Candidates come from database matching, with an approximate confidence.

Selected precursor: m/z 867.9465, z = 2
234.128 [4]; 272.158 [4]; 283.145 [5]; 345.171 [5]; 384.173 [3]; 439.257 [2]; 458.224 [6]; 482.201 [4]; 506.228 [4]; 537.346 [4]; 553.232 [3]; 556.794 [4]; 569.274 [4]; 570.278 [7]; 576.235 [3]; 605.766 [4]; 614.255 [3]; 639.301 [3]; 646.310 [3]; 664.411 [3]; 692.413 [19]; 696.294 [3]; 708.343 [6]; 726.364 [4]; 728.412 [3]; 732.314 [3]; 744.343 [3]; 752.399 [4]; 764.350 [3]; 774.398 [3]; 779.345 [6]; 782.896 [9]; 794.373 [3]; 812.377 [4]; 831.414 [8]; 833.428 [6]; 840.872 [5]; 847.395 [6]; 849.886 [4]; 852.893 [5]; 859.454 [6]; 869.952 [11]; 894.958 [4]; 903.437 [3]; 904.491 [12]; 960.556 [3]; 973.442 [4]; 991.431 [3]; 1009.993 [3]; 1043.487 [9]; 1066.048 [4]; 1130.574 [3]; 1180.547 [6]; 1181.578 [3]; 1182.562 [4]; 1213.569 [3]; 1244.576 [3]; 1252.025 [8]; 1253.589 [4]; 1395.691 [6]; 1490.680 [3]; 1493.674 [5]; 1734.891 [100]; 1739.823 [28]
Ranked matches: {"AVLGTIHPDPEIEESK": "good, 90%"}
Elemental formula: C76H123N19O27
Calculated mass: 1733.8836 Da
Mass error: -3.0 ppm
Explained intensity: 45%
Cleavages seen: 6 of 15
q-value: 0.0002
Protein: Transport and Golgi organization protein 1 homolog (MIA3, Q5JRA6)
Location: 764-779
Species: Homo sapiens
Identified fragments:
234.128 [4] [unknown]; 272.158 [4] [unknown]; 283.145 [5] [unknown]; 345.171 [5] [y3-H2O]; 384.173 [3] [unknown]; 439.257 [2] [unknown]; 458.224 [6] [unknown]; 482.201 [4] [unknown]; 506.228 [4] [unknown]; 537.346 [4] [b6-H2O]; 553.232 [3] [unknown]; 556.794 [4] [b11-H2O^2]; 569.274 [4] [unknown]; 570.278 [7] [unknown]; 576.235 [3] [unknown]; 605.766 [4] [unknown]; 614.255 [3] [unknown]; 639.301 [3] [unknown]; 646.310 [3] [unknown]; 664.411 [3] [a7]; 692.413 [19] [b7]; 696.294 [3] [unknown]; 708.343 [6] [unknown]; 726.364 [4] [y13^2]; 728.412 [3] [unknown]; 732.314 [3] [unknown]; 744.343 [3] [unknown]; 752.399 [4] [unknown]; 764.350 [3] [unknown]; 774.398 [3] [y14-NH3^2]; 779.345 [6] [unknown]; 782.896 [9] [y14^2]; 794.373 [3] [unknown]; 812.377 [4] [unknown]; 831.414 [8] [y7]; 833.428 [6] [unknown]; 840.872 [5] [unknown]; 847.395 [6] [unknown]; 849.886 [4] [unknown]; 852.893 [5] [unknown]; 859.454 [6] [unknown]; 869.952 [11] [unknown]; 894.958 [4] [unknown]; 903.437 [3] [unknown]; 904.491 [12] [b9]; 960.556 [3] [unknown]; 973.442 [4] [unknown]; 991.431 [3] [unknown]; 1009.993 [3] [unknown]; 1043.487 [9] [y9]; 1066.048 [4] [unknown]; 1130.574 [3] [b11]; 1180.547 [6] [y10]; 1181.578 [3] [unknown]; 1182.562 [4] [unknown]; 1213.569 [3] [unknown]; 1244.576 [3] [unknown]; 1252.025 [8] [unknown]; 1253.589 [4] [unknown]; 1395.691 [6] [unknown]; 1490.680 [3] [unknown]; 1493.674 [5] [unknown]; 1734.891 [100] [prec]; 1739.823 [28] [unknown]

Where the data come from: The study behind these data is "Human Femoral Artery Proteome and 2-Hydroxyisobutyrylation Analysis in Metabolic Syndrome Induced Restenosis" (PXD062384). Organism of origin: Homo sapiens. Enzymatic digestion was performed using trypsin. Instrument of acquisition: timsTOF Pro. The peak lists were processed by MaxQuant, which moves fragments of known charge to their 1+ m/z.